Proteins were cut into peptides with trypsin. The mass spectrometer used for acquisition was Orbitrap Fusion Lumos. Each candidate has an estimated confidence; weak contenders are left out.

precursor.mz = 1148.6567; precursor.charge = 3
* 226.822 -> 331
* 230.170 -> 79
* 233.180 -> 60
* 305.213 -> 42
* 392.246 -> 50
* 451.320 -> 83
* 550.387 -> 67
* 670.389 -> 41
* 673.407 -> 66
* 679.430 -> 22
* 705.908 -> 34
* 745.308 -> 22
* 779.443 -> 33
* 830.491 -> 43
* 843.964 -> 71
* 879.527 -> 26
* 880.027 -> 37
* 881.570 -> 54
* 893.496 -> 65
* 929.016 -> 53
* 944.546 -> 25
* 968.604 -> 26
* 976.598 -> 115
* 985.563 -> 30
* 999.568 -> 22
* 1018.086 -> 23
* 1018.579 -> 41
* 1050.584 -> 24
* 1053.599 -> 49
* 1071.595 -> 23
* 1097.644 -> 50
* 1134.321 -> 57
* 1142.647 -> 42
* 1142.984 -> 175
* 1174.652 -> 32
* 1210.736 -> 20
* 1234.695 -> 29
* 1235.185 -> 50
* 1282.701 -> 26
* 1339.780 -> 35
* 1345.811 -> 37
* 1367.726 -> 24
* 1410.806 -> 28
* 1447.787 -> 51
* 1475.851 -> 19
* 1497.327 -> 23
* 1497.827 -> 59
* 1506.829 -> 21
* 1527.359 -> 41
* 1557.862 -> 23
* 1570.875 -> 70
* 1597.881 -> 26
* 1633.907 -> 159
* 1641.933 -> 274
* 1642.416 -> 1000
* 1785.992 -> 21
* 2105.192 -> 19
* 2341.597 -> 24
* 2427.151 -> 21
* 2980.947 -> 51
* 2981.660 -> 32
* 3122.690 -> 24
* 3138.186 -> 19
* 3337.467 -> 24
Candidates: {"(tmtpro)-SGK(tmtpro)SELEAFEVALENVRPTVEVK(tmtpro)": "99%"}
Mods: a TMTpro tag on the N-terminus, a TMTpro tag on K3 and a TMTpro tag on K23
Calculated mass: 3442.9493 Da
Precursor error: -0.3 ppm
Intensity explained: 42%
Bonds covered: 17 of 22
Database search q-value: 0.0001
Observed mass: 3442.948 Da
Residues whose order the peaks leave open: G2-K3, N15-R17, P18-V20
Annotation:
whole tag: 305.213
b1: 392.246
y1: 451.320
y2: 550.387
b7++: 670.389
y9++: 673.407
y3: 679.430
b8++: 705.908
b9++: 779.443
b10++: 843.964
y13++: 879.527
y13++ isotope: 880.027
b3: 881.570
b11++: 893.496
b12++: 929.016
b4: 968.604
y6: 976.598
b13++: 985.563
b5: 1097.644
precursor-H2O+++: 1142.647
precursor-NH3+++: 1142.984
b6: 1210.736
b17++: 1234.695
b7: 1339.780
y9: 1345.811
b8: 1410.806
b21++: 1447.787
b22++: 1497.327
b22++ isotope: 1497.827
b9: 1557.862
y12-NH3: 1641.933
b11: 1785.992
y16: 2105.192